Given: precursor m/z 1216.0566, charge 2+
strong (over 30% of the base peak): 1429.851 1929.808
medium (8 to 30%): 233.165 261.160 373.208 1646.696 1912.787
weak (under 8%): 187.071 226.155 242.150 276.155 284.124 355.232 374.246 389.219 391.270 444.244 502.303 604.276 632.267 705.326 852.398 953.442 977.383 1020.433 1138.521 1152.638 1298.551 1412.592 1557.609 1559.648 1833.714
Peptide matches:
1. FLLQPGESFNC[Carbamidomethyl]GQTFTC[Carbamidomethyl]APKE (prob. 99%)
Elemental formula: C107H159N27O34S2 | Precursor error: +0.1 ppm | Bond coverage: 14 of 20 | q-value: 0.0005 | Species: Nematostella vectensis
Ions assigned: 187.071 [internal GE], 226.155 [internal PK], 233.165 [a2], 242.150 [internal LQ], 261.160 [b2], 276.155 [y2], 284.124 [internal PGE], 355.232 [internal LLQ], 373.208 [y3], 374.246 [b3], 444.244 [y4], 502.303 [b4], 604.276 [y5], 632.267 [internal PGESFN], 705.326 [y6], 852.398 [y7], 953.442 [y8], 1020.433 [y18-H2O++], 1138.521 [y10], 1298.551 [y11], 1412.592 [y12], 1646.696 [y14], 1912.787 [y17-NH3], 1929.808 [y17]

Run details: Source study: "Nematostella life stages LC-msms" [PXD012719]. This one is from Nematostella vectensis. Protein cleavage by trypsin. Spectra were acquired on Q Exactive. Charge deconvolution was applied to those fragments whose charge was readable.